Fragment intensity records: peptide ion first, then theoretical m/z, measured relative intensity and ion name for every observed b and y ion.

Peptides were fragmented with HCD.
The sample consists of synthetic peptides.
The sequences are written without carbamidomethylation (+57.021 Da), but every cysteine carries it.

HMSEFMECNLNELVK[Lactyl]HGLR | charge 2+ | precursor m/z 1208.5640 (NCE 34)
175.119|77 y1 / 269.107|100 b2
345.224|19 y3 / 482.283|49 y4
485.181|27 b4 / 632.250|25 b5
682.399|46 y5 / 781.468|27 y6
894.552|35 y7 / 1137.637|39 y9
1250.722|23 y10

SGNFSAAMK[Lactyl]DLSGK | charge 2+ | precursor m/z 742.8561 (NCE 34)
145.061|24 b2 / 147.113|41 y1
204.134|19 y2 / 259.104|66 b3
291.166|43 y3 / 404.250|36 y4
406.172|17 b4 / 425.721|3 y7^2
493.204|5 b5 / 519.277|40 y5
635.278|5 b7 / 719.393|52 y6
850.434|51 y7 / 921.471|81 y8
966.435|5 b9 / 992.508|73 y9
1079.540|100 y10 / 1226.609|22 y11

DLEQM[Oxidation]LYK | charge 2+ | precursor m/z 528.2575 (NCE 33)
147.113|62 y1 / 229.118|29 b2
310.176|31 y2 / 358.161|2 b3
570.296|100 y4 / 633.255|7 b5
746.339|5 b6

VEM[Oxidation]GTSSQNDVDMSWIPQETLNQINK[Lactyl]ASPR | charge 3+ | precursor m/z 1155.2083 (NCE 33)
175.119|36 y1 / 229.118|17 b2
272.172|48 y2 / 359.204|41 y3
430.241|31 y4 / 630.357|16 y5
744.400|45 y6 / 834.439|50 y14^2
857.484|39 y7 / 985.543|11 y8
1065.415|11 b10 / 1099.585|48 y9
1164.484|14 b11 / 1212.670|21 y10
1279.511|14 b12 / 1313.717|30 y11
1442.760|19 y12 / 1667.871|100 y14

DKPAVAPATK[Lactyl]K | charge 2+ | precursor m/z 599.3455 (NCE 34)
147.113|7 y1 / 244.129|100 b2
341.182|3 b3 / 344.205|10 y6^2
347.229|20 y2 / 511.287|1 b5
616.366|26 y5 / 687.404|41 y6
786.472|29 y7 / 857.509|53 y8

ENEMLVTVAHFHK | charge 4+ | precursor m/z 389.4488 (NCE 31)
147.113|56 y1 / 244.093|13 b2
280.489|13 y7^3 / 284.172|26 y2
284.653|12 y4^2 / 320.172|23 y5^2
369.706|8 y6^2 / 373.135|72 b3
420.230|100 y7^2 / 431.240|24 y3
469.764|49 y8^2 / 504.176|6 b4
526.306|7 y9^2 / 568.299|7 y4
617.260|24 b5 / 639.336|66 y5
716.328|3 b6 / 738.405|17 y6
839.452|13 y7

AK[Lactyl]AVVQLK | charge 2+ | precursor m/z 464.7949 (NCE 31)
147.113|18 y1 / 244.166|8 y4^2
260.197|14 y2 / 343.198|23 b3
388.255|11 y3 / 429.276|17 y7^2
442.266|3 b4 / 487.324|25 y4
541.334|3 b5 / 586.392|27 y5
657.429|100 y6 / 782.477|1 b7
857.545|5 y7

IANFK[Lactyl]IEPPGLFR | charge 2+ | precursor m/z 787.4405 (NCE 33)
175.119|4 y1 / 185.128|9 b2
299.171|18 b3 / 322.187|3 y2
343.703|1 y6^2 / 435.271|1 y3
446.240|7 b4 / 492.293|1 y4
589.346|7 y5 / 646.356|8 b5
686.398|100 y6 / 695.380|1 y11^2
759.440|1 b6 / 815.441|38 y7
888.483|1 b7 / 928.525|50 y8
1128.641|30 y9 / 1275.710|11 y10
1389.753|4 y11 / 1460.790|2 y12

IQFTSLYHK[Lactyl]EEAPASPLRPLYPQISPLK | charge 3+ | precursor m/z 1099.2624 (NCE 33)
147.113|59 y1 / 242.150|83 b2
260.197|37 y2 / 357.250|100 y3
389.218|26 b3 / 444.282|75 y4
782.477|39 y7 / 889.022|24 y16^2
1190.620|23 b9 / 1222.171|54 y21^2
1303.703|24 y22^2 / 1519.743|29 b12

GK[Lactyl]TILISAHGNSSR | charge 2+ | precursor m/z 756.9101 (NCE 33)
175.119|25 y1 / 258.145|34 b2
262.151|5 y2 / 359.193|45 b3
408.191|6 y8^2 / 463.226|4 y4
464.733|3 y9^2 / 472.277|10 b4
520.247|17 y5 / 521.275|7 y10^2
577.817|3 y11^2 / 585.361|7 b5
628.341|8 y12^2 / 657.306|29 y6
698.445|2 b6 / 728.343|20 y7
815.375|100 y8 / 928.460|83 y9
1041.544|78 y10 / 1154.628|28 y11
1255.675|29 y12

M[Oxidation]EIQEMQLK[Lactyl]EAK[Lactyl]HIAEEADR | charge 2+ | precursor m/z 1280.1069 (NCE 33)
175.119|71 y1 / 277.085|42 b2
361.183|33 y3 / 390.169|76 b3
490.226|24 y4 / 690.305|83 y6
803.389|58 y7 / 940.448|100 y8
1140.564|30 y9 / 1211.601|59 y10
1340.644|87 y11 / 1540.760|94 y12
1653.844|58 y13 / 1781.903|28 y14

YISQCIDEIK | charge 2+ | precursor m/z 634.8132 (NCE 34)
147.113|22 y1 / 260.197|13 y2
277.155|19 b2 / 364.187|3 b3
389.239|8 y3 / 504.266|20 y4
617.350|10 y5 / 777.381|32 y6
905.440|6 y7 / 992.472|100 y8
1105.556|9 y9

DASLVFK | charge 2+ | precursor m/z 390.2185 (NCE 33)
147.113|47 y1 / 187.071|33 b2
253.670|1 y4^2 / 274.103|7 b3
294.181|100 y2 / 387.187|1 b4
393.250|33 y3 / 506.334|13 y4
593.366|38 y5 / 664.403|3 y6

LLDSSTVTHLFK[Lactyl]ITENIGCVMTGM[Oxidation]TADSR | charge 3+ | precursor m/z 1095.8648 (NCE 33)
175.119|29 y1 / 227.175|18 b2
262.151|100 y2 / 342.202|14 b3
707.882|18 b12^2 / 753.320|21 y7
854.367|43 y8 / 985.408|50 y9
1084.476|33 y10 / 1214.642|39 b11
1414.758|41 b12 / 1527.842|34 b13